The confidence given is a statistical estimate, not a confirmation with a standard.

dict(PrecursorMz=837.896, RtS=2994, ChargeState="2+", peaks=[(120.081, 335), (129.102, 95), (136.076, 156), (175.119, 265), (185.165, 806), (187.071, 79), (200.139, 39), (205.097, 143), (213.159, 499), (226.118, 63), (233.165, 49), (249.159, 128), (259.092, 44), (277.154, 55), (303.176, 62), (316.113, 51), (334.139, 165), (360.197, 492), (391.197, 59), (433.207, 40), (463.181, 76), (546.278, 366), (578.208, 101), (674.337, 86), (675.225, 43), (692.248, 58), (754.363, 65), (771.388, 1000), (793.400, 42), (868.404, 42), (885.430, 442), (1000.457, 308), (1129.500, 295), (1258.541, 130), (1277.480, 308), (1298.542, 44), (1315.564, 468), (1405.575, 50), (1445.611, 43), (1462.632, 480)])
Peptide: VIFGEEDNPQWGQR 99%
PTMs: none
Calculated mass: 1673.7798 Da
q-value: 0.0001
Protein match: DUF4380 domain-containing protein (Moth_2023, Q2RGX0)
Taxon: Moorella thermoacetica
Residues the ladder does not order: V1-I2
Fragment annotation: 771.39 y(6); 185.17 a(2); 213.16 b(2); 360.20 y(3); 1462.63 y(12); 1315.56 y(11); 885.43 y(7); 546.28 y(4); 120.08 imm. F; 1000.46 y(8); 175.12 y(1); 334.14 FGE internal; 205.10 FG internal; 1258.54 y(10); 674.34 y(5); 187.07 GE internal; 463.18 FGEE internal; 754.36 y(6)-NH3; 226.12 PQ internal; 303.18 y(2); 316.11 GEE internal; 1298.54 y(11)-NH3; 259.09 EE internal; 1445.61 y(12)-NH3; 868.40 y(7)-NH3

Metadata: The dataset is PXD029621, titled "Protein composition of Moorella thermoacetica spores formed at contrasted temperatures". The material is from Moorella thermoacetica ATCC 39073. Proteolysis was carried out with trypsin. MS/MS on Exactive Plus, fragmentation by HCD.